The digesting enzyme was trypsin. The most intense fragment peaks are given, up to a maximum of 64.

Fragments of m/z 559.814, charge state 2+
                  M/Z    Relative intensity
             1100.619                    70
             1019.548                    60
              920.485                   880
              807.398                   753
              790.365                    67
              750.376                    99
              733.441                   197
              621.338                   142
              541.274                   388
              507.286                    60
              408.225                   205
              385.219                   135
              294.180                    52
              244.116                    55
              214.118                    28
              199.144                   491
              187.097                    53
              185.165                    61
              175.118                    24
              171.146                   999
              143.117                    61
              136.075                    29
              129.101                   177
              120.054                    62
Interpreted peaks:
m/z 129.10: y1-H2O+
m/z 171.15: a2+
m/z 199.14: b2+
m/z 214.12: int(NV)
m/z 294.18: y2+
m/z 408.23: y3+
m/z 507.29: y4+
m/z 621.34: y5+
m/z 750.38: y6+
m/z 790.37: y7-NH3+
m/z 807.40: y7+
m/z 920.49: y8+
m/z 1019.55: y9+
Assignment: VVIGENVNFK (0.99)
Elemental formula: C51H83N13O15 | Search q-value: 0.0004 | Order not shown by the fragments: F9-K10